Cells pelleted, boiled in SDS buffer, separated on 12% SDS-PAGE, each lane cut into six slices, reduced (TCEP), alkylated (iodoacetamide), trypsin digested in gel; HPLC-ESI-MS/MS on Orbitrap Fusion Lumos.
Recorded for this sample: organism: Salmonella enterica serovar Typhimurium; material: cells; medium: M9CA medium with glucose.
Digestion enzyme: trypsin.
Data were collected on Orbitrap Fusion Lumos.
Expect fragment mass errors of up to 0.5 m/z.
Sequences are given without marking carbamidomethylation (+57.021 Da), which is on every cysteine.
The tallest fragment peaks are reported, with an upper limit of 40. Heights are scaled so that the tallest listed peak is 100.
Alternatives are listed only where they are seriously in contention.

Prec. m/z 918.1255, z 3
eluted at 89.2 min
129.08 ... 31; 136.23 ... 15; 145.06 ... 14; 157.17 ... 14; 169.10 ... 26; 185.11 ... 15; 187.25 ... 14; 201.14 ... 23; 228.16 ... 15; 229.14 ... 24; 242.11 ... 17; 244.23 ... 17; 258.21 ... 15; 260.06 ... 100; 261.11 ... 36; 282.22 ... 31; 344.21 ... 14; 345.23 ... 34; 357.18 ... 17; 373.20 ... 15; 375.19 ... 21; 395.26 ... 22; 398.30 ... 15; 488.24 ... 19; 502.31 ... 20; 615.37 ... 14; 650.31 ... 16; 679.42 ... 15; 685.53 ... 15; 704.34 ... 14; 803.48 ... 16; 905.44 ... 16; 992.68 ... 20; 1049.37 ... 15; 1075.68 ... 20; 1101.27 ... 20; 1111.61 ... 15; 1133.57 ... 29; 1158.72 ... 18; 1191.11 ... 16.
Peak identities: y4 = 502.31, y7 +SVD = 803.48, y17++ = 992.68, y18++ +I = 1049.37, y20++ +PA = 1133.57, b2 +SG = 145.06, b3 +D = 260.06, b4 +I = 373.20, b4++ = 187.25, b5 +D = 488.24, y1-H2O = 129.08, y2-NH3 = 244.23, y3-NH3 = 357.18, y19-H2O++ = 1075.68, b3-H2O = 242.11, a4 = 345.23
Interpretation: SGDIDPAIIFHLHDTLGM(ox)SVDQINK - 90%
Precursor error: +0.3 ppm | Cleavages seen: 8 of 24 | Order taken from the database: S1-G2, P6-A7, I9-M18, S19-D21, Q22-K25